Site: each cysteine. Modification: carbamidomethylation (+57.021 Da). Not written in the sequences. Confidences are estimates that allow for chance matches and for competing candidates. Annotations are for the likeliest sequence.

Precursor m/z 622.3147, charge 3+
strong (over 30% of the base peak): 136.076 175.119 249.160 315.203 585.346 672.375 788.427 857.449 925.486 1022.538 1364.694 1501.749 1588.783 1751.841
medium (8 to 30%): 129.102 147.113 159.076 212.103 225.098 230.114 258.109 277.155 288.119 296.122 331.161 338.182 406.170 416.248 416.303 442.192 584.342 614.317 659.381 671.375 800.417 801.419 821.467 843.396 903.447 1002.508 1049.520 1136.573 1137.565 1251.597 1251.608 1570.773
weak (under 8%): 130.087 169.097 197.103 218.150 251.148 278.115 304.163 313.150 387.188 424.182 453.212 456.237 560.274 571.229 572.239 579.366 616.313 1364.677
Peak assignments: y1 (175.12), y3 (416.30), y5 (659.38), y6 (788.43), y7 (925.49), y8 (1022.54), y9 (1136.57), y10 (1251.61), y11 (1364.69), y12 (1501.75), y13 (1588.78), y14 (1751.84), b2 (277.16), b7 (843.40), y13-H2O (1570.77), a2 (249.16), prec-H2O³⁺ (616.31), internal SH-CO (197.10), internal NP (212.10), internal SH (225.10), internal EQ-CO (230.11), internal HL (251.15), internal EQ (258.11), internal SHL (338.18), internal SHLD (453.21), immonium Y (136.08)
Candidates:
- LYSHLDNPHEQDIKR (confidence 99%)
PTMs: none
Formula: C81H125N25O26
Mass error: -0.3 ppm
Explained intensity: 55%
Bond coverage: 12 of 14
Specificity: one end was not made by the enzyme

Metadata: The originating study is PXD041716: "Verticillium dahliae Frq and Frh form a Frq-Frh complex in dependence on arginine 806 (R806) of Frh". The sample derives from Verticillium dahliae JR2. Experimental condition: strain: JR2; material: mycelium; medium: simulated xylem medium; time: 2 days; extract: GFP pull-down eluate. The digesting enzyme was trypsin. Measurements were performed with Q Exactive HF as the instrument. Fragments with a clear isotope pattern were recalculated as singly charged ions.